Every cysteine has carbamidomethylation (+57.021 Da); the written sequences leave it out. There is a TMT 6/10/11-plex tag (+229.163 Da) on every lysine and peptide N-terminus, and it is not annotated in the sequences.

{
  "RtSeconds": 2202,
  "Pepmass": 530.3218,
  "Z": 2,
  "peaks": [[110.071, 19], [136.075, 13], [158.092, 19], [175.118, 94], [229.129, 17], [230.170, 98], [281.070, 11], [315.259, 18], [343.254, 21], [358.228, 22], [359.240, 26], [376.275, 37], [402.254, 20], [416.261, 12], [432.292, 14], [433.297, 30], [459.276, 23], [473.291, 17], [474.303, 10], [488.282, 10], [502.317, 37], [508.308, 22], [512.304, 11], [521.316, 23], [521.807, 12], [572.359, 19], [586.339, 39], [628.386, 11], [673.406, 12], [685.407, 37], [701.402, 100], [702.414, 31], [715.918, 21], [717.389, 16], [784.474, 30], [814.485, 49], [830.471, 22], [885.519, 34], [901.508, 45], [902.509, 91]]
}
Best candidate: QTLELAR
Confidence: 65%
Next best: QTLEIAR (prob. 30%)
I/L variants: identical fragment masses.
Observed mass: 1058.629 Da
Assigned peaks (best match): 701.40 = b4 | 230.17 = intact tag | 175.12 = y1 | 814.49 = b5 | 885.52 = b6 | 702.41 = y6 | 359.24 = y3 | 459.28 = b2 | 521.32 = precursor-H2O(2+) | 358.23 = b1 | 158.09 = y1-NH3 | 572.36 = b3 | 229.13 = y2-NH3 | 673.41 = a4 | 521.81 = precursor-NH3(2+) | 488.28 = y4

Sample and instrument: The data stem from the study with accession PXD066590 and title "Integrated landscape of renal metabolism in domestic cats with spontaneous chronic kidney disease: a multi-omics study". The analysed material came from Felis catus. The study profiles metabolic reprogramming in the kidneys of domestic cats with spontaneous chronic kidney disease, comparing healthy controls, early-stage (IRIS 1/2) and late-stage (IRIS 3/4) CKD. Renal cortex and medulla proteomes were measured with TMT 6-plex multiplexing, with pooled reference channels in every set, alongside serum metabolomics and tissue RNA-seq. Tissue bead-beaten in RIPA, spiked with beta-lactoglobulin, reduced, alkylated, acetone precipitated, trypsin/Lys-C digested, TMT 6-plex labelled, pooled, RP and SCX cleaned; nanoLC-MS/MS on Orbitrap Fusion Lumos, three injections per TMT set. Proteins were subjected to digestion with trypsin. MS used: Orbitrap Fusion Lumos.